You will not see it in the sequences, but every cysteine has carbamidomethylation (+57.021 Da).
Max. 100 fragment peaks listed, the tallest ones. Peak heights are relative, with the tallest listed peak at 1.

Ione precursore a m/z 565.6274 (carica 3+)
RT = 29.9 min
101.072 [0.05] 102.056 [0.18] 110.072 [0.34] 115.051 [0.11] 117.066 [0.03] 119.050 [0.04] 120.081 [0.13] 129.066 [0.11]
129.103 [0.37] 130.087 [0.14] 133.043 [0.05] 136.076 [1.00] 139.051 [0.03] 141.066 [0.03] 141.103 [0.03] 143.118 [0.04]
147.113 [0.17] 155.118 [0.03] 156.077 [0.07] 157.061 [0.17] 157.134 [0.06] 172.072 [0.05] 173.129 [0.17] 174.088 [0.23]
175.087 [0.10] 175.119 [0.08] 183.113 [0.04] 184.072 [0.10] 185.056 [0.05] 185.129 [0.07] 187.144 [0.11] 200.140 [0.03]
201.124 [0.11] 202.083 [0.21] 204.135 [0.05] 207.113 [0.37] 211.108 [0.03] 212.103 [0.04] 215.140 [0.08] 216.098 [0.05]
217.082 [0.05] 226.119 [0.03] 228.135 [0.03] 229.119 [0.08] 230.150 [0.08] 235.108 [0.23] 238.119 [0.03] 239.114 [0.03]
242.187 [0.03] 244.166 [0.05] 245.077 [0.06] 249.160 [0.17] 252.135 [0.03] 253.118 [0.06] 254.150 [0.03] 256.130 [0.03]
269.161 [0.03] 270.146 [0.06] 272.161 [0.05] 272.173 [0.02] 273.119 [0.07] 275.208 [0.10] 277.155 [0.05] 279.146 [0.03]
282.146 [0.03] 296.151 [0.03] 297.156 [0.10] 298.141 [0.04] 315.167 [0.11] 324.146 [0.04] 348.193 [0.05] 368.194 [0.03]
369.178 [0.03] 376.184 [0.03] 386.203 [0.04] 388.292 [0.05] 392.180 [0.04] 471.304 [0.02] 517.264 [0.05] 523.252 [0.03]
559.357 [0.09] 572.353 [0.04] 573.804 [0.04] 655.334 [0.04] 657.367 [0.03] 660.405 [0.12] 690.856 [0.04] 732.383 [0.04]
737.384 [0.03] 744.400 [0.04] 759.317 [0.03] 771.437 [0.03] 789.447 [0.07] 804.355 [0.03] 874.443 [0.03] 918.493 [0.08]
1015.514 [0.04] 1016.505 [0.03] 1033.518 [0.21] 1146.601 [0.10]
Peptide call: NSIAYLDEETGNLKK [confident]
Modifications: none; Elemental formula: C73H119N19O27; Monoisotopic mass: 1693.8523 Da; Precursor error: +4.8 ppm; Intensity explained: 48%; Cleavages seen: 12 of 14; Protein: Collagen type I alpha 2 chain (COL1A2, F6RTI8); Protein positions: 1272-1286; Protein's organism: Equus caballus
Explained peaks: [(102.056, "imm. E"), (129.103, "y1-H2O"), (130.087, "y1-NH3"), (136.076, "imm. Y"), (147.113, "y1"), (174.088, "a2"), (184.072, "b2-H2O"), (185.056, "b2-NH3"), (202.083, "b2"), (254.150, "int(SIA-H2O)"), (272.161, "int(SIA)"), (273.119, "int(TGN)"), (275.208, "y2"), (297.156, "b3-H2O"), (298.141, "b3-NH3"), (315.167, "b3"), (348.193, "int(IAY)"), (368.194, "b4-H2O"), (369.178, "b4-NH3"), (386.203, "b4"), (388.292, "y3"), (392.180, "int(YLD)"), (517.264, "y9²⁺"), (559.357, "y5"), (573.804, "y10²⁺"), (655.334, "y11²⁺"), (660.405, "y6"), (690.856, "y12²⁺"), (771.437, "y7-H2O"), (789.447, "y7"), (918.493, "y8"), (1015.514, "y9-H2O"), (1033.518, "y9"), (1146.601, "y10")]

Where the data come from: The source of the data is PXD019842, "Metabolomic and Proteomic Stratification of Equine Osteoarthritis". Species sampled: Equus caballus. Sample conditions: material: synovial fluid; extract: native (no depletion). Cleaved with trypsin. These spectra were measured on Q Exactive.